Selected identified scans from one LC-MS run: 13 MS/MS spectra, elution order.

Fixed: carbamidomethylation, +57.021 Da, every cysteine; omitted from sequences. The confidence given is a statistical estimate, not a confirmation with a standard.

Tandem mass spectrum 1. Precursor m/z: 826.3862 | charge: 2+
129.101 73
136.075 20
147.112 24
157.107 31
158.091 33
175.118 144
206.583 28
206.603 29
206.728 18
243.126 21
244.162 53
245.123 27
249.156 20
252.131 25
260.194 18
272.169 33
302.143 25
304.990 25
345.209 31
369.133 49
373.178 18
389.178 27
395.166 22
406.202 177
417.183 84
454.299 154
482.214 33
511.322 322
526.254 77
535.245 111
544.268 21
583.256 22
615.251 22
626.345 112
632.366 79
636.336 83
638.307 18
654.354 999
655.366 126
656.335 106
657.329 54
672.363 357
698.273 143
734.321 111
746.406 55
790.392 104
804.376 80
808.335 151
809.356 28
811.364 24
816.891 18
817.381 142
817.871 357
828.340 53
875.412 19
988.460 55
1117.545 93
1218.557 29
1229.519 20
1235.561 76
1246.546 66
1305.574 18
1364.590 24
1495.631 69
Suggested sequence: RMEGSGSLGLEESGSR, 0.90
Mods: none; Theoretical neutral mass: 1650.7631 Da; Precursor mass error: -3.2 ppm
Ions assigned: y1-H2O (157.11), y1-NH3 (158.09), y1 (175.12), y2-NH3 (245.12), y3-NH3 (302.14), y4-NH3 (389.18), y4 (406.20), y5 (535.25), precursor-H2O++ (817.38), precursor-NH3++ (817.87), b9 (875.41), b11 (1117.55), y13-NH3 (1218.56)

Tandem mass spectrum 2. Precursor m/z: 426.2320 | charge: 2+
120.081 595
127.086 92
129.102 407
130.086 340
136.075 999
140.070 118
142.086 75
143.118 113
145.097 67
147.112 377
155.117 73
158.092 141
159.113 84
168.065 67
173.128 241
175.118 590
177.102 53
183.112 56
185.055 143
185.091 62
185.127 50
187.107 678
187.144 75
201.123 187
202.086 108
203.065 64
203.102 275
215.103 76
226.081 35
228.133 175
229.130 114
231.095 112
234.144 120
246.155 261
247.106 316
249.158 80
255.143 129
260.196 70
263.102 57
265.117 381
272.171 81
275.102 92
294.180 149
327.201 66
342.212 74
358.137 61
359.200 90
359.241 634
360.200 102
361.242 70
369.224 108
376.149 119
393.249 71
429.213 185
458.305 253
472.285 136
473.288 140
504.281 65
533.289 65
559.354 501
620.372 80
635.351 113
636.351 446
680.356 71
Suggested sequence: EYTVLAR, 0.99
Mods: none; Theoretical neutral mass: 850.4549 Da; Precursor mass error: -6.4 ppm
Ions assigned: imm. Y (136.08), y1-NH3 (158.09), y1 (175.12), y2-NH3 (229.13), y2 (246.16), a2 (265.12), b2-H2O (275.10), y3-NH3 (342.21), y3 (359.24), b3-H2O (376.15), y4 (458.31), y5 (559.35)

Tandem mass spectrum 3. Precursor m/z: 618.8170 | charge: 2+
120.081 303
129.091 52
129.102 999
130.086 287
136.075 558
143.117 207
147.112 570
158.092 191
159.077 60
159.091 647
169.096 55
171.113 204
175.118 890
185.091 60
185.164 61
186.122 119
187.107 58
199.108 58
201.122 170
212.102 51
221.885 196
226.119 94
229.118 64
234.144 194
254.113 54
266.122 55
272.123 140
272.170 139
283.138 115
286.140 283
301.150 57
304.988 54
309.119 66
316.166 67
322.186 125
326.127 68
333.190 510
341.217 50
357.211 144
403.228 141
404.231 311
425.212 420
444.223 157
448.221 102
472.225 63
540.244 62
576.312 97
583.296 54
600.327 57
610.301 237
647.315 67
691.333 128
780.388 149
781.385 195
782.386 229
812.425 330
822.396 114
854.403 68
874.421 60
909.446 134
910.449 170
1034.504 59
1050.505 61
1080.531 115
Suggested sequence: RANILEDSYR, 0.99
Mods: none; Theoretical neutral mass: 1235.6258 Da; Precursor mass error: -5.2 ppm
Ions assigned: imm. Y (136.08), y1-NH3 (158.09), y1 (175.12), int NIL (341.22), y3 (425.21), y4 (540.24), precursor-NH3++ (610.30), b7 (812.43), y9 (1080.53)

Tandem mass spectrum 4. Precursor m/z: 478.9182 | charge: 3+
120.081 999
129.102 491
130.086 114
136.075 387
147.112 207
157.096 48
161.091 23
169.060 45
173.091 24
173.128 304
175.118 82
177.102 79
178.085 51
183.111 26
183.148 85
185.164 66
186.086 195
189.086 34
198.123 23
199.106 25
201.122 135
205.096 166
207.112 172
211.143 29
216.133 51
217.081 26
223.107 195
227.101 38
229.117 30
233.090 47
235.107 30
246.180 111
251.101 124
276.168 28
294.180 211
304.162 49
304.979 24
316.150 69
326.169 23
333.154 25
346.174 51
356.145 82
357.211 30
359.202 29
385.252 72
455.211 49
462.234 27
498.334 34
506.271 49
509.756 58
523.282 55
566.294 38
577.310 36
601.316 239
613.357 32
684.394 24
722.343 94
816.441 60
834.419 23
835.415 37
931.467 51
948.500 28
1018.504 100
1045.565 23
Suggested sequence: FGVLSDSKPEEVK, 0.99
Mods: none; Theoretical neutral mass: 1433.7402 Da; Precursor mass error: -5.2 ppm
Ions assigned: imm. F (120.08), y1-H2O (129.10), y1-NH3 (130.09), y1 (147.11), a2 (177.10), b2 (205.10), y2 (246.18), a3 (276.17), b3 (304.16), int LSD (316.15), int PEE (356.15), y3-H2O (357.21), int PEEV (455.21), y9++ (509.76), y10++ (566.29), y5 (601.32), y7 (816.44), y8 (931.47), y9 (1018.50)

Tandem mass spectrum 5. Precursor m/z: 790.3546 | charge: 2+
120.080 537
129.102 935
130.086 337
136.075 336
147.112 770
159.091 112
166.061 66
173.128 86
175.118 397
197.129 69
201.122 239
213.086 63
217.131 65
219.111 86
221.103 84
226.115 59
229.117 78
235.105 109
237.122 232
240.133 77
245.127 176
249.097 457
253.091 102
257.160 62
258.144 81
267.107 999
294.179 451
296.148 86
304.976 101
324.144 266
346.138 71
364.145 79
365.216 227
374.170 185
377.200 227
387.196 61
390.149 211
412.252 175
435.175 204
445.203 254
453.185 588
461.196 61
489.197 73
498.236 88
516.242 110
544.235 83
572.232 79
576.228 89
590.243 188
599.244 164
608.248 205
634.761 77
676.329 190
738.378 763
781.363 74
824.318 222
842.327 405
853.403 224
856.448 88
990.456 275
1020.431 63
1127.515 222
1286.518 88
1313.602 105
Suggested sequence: EHWHHDPFEAFK, 0.99
Mods: none; Theoretical neutral mass: 1578.7004 Da; Precursor mass error: -3.6 ppm
Ions assigned: imm. F (120.08), y1-H2O (129.10), y1-NH3 (130.09), y1 (147.11), imm. W (159.09), int DP (213.09), int PF-CO (217.13), int AF (219.11), int PF (245.13), b2-H2O (249.10), int HD (253.09), b2 (267.11), y2 (294.18), int HW-CO (296.15), int HW (324.14), y3 (365.22), int PFE (374.17), int HHD (390.15), b3-H2O (435.18), int PFEA (445.20), b3 (453.19), int DPFE (489.20), b4-H2O (572.23), int WHHD (576.23), b4 (590.24), b9-H2O++ (599.24), b9++ (608.25), b10-H2O++ (634.76), y6 (738.38), b6-H2O (824.32), b6 (842.33), y7 (853.40), y8 (990.46), y9 (1127.52), b10 (1286.52), y10 (1313.60)

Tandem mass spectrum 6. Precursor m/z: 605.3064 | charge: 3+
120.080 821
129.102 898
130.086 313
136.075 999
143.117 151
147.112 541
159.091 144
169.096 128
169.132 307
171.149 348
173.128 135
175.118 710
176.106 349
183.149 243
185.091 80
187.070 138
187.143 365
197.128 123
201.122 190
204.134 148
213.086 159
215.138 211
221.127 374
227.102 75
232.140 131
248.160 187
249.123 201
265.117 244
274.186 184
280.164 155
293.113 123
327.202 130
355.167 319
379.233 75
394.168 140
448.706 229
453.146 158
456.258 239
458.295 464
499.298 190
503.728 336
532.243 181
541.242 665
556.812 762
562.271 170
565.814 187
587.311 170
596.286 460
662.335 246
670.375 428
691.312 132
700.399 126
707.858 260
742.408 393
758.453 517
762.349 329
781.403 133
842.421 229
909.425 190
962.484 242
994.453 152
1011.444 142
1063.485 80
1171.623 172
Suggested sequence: KILEDENPLAEYHSR, 0.90
Mods: none; Theoretical neutral mass: 1812.9006 Da; Precursor mass error: -1.8 ppm
Ions assigned: imm. Y (136.08), b3-H2O++ (169.13), y1 (175.12), y4 (562.27), y5 (691.31), y6 (762.35), b7 (842.42)

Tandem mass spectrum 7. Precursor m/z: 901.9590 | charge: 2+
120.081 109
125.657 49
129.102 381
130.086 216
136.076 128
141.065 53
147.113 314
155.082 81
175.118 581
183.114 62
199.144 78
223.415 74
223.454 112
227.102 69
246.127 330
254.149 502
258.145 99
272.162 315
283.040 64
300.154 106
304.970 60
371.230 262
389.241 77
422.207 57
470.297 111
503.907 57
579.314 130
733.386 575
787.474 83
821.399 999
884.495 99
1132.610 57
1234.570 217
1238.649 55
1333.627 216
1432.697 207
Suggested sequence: ATVVVVEDEQPGPSTFK, 0.90
Mods: none; Theoretical neutral mass: 1801.9098 Da; Precursor mass error: -3.5 ppm
Ions assigned: imm. F (120.08), y1-H2O (129.10), y1-NH3 (130.09), y1 (147.11), b2-H2O (155.08), int VV (199.14), b3-H2O (254.15), b3 (272.16), b4 (371.23), b5 (470.30), y5 (579.31), y7 (733.39), y11 (1234.57), y12 (1333.63), y13 (1432.70)

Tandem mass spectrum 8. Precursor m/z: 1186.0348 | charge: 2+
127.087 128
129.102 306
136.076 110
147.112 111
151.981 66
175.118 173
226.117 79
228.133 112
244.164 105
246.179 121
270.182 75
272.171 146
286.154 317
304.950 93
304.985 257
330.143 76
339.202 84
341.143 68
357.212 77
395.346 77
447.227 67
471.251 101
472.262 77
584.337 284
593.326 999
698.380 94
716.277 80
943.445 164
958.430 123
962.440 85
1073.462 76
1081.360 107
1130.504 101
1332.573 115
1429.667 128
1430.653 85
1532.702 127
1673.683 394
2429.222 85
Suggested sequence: DKLNINPEDGMADYSDPSYVK, 0.90
Mods: none; Theoretical neutral mass: 2370.0686 Da; Precursor mass error: -5.7 ppm
Ions assigned: y1-H2O (129.10), imm. Y (136.08), y1 (147.11), b2-H2O (226.12), int LN (228.13), y2 (246.18), b3-H2O (339.20), int NPE (341.14), b3 (357.21), b4 (471.25), b5 (584.34), y5 (593.33), b6 (698.38), y9 (1073.46), y12 (1332.57), y15 (1673.68)

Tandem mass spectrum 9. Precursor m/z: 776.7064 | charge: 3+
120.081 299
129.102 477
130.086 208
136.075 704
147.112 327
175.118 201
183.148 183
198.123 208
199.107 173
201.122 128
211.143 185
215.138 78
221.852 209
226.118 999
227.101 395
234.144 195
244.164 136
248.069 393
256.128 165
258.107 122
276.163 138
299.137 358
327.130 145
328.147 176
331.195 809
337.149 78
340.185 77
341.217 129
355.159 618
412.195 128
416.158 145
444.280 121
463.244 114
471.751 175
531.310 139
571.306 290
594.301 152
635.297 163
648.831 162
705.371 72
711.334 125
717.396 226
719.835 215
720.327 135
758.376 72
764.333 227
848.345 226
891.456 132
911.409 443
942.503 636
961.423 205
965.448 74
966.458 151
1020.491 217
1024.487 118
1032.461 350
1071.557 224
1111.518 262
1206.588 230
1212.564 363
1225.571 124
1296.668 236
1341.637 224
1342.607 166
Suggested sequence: DSMQKEELAPQEPQWSLPSK, 0.99
Mods: none; Theoretical neutral mass: 2327.1104 Da; Precursor mass error: -5.6 ppm
Ions assigned: y1-H2O (129.10), y1-NH3 (130.09), y1 (147.11), y2 (234.14), y3 (331.20), int PQE-H2O (337.15), int PQE (355.16), int PQW (412.20), b7-NH3++ (416.16), y4 (444.28), y8-NH3++ (463.24), y8++ (471.75), y5 (531.31), y11++ (648.83), y6 (717.40), b7 (848.35), y8 (942.50), b8 (961.42), b9 (1032.46), y9 (1071.56), b10-H2O (1111.52), y11 (1296.67)

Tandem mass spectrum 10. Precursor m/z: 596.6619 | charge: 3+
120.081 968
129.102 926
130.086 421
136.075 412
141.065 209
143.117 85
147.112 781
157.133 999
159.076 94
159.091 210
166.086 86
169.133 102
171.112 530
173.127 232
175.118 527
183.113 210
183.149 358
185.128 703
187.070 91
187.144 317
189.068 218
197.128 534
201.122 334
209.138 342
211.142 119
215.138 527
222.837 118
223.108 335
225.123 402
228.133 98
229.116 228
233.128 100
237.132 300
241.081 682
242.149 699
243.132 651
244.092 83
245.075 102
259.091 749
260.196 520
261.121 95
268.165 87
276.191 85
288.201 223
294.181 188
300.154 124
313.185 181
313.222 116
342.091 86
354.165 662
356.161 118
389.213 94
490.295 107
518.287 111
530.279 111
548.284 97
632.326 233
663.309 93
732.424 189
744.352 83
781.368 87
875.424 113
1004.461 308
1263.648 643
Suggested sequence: IALGAVPYKEEIEDLK, 0.90
Mods: none; Theoretical neutral mass: 1786.9717 Da; Precursor mass error: -4.4 ppm
Ions assigned: y1-H2O (129.10), y1-NH3 (130.09), imm. Y (136.08), y1 (147.11), a2 (157.13), b2 (185.13), int GAV (228.13), int ALG (242.15), y2 (260.20), int AVP (268.17), int ALGA (313.19), y10++ (632.33), y7 (875.42), y10 (1263.65)

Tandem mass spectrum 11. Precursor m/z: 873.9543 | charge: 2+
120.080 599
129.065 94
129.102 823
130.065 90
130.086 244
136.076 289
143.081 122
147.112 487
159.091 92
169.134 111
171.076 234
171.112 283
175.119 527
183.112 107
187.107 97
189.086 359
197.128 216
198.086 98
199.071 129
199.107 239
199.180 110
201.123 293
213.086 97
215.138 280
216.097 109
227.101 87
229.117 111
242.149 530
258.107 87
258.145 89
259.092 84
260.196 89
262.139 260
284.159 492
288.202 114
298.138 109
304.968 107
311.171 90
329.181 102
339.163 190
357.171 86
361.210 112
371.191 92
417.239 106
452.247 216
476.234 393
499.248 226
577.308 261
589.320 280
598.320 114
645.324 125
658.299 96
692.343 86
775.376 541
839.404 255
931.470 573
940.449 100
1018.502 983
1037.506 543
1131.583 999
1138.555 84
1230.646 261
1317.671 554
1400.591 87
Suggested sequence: STLQSVISGVGELDVDK, 0.99
Mods: none; Theoretical neutral mass: 1745.9047 Da; Precursor mass error: -6.1 ppm
Ions assigned: y1-H2O (129.10), y1-NH3 (130.09), y1 (147.11), b2-H2O (171.08), int IS-H2O (183.11), int SV (187.11), b2 (189.09), int TL-H2O (197.13), int QS-H2O (198.09), int IS (201.12), int TL (215.14), int QS (216.10), int LD (229.12), int LQ (242.15), int ISG (258.15), y2 (262.14), b3-H2O (284.16), int LQS-H2O (311.17), int LQS (329.18), y3 (361.21), y4 (476.23), b5-H2O (499.25), y5 (589.32), b6-H2O (598.32), y7 (775.38), y9 (931.47), y10 (1018.50), y11 (1131.58), y12 (1230.65), y13 (1317.67)

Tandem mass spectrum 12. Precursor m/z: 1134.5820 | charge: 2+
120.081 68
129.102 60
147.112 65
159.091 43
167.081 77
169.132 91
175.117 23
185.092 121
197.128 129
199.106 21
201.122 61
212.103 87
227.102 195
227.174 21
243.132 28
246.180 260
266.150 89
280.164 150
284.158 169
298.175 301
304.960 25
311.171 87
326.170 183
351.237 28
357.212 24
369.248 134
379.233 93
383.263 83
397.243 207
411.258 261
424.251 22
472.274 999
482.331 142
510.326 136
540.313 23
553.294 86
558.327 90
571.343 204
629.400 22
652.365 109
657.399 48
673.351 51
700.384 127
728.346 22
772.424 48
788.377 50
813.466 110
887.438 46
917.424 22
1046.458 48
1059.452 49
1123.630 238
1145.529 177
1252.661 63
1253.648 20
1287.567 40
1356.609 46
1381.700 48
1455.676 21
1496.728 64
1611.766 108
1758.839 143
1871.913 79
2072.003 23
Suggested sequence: VPSLLFDDEEPNVLEVPEVK, 0.99
Mods: none; Theoretical neutral mass: 2267.1573 Da; Precursor mass error: -3.5 ppm
Ions assigned: imm. F (120.08), y1-H2O (129.10), y1 (147.11), int PS-H2O (167.08), a2 (169.13), int PS (185.09), b2 (197.13), int EP-CO (199.11), int SL (201.12), int PN (212.10), int EP (227.10), int LL (227.17), int LE (243.13), y2 (246.18), b3-H2O (266.15), int PSL-H2O (280.16), b3 (284.16), int PSL (298.18), int PNV (311.17), int EVP (326.17), y3-H2O (357.21), a4 (369.25), b4-H2O (379.23), b4 (397.24), int PSLL (411.26), int PNVL (424.25), y4 (472.27), a5 (482.33), b5 (510.33), int PNVLE (553.29), int PSLLF (558.33), y5 (571.34), a6 (629.40), int PNVLEV (652.37), b6 (657.40), int PSLLFD (673.35), y6 (700.38), b7 (772.42), y7 (813.47), b8 (887.44), y10 (1123.63), b10 (1145.53), y11 (1252.66), b12 (1356.61), y12 (1381.70), b13 (1455.68), y13 (1496.73), y14 (1611.77), y15 (1758.84), y16 (1871.91), y18 (2072.00)

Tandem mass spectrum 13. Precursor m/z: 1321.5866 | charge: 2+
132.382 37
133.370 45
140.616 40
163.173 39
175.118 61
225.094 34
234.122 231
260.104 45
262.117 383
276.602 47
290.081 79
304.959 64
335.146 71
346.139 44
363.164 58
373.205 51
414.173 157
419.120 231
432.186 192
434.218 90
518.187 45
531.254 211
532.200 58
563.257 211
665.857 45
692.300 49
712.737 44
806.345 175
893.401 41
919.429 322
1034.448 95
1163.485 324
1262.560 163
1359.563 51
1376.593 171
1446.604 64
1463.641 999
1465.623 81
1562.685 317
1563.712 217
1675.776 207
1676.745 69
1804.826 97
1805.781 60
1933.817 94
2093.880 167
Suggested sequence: NFTSVCEELVSNVEDLNEEVCR, 0.99
Mods: only the fixed ones; Theoretical neutral mass: 2641.1636 Da; Precursor mass error: -1.9 ppm
Ions assigned: y1 (175.12), a2 (234.12), int VC (260.10), b2 (262.12), int CE (290.08), y2 (335.15), b3-NH3 (346.14), b3 (363.16), int CEE (419.12), b4-H2O (432.19), y3 (434.22), int VCEE (518.19), b5-H2O (531.25), int CEEL (532.20), y4 (563.26), y5 (692.30), y6 (806.35), y7 (919.43), y8 (1034.45), y9 (1163.49), y10 (1262.56), y11-NH3 (1359.56), y11 (1376.59), y12-NH3 (1446.60), y12 (1463.64), y13 (1562.69), y14 (1675.78), y15 (1804.83), b17-NH3 (1933.82), y17 (2093.88)

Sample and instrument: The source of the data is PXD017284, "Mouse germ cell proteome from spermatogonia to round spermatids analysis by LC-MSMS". The sample material stems from Mus musculus. Cleavage enzyme: trypsin. Recorded with HCD fragmentation (instrument: Q Exactive HF).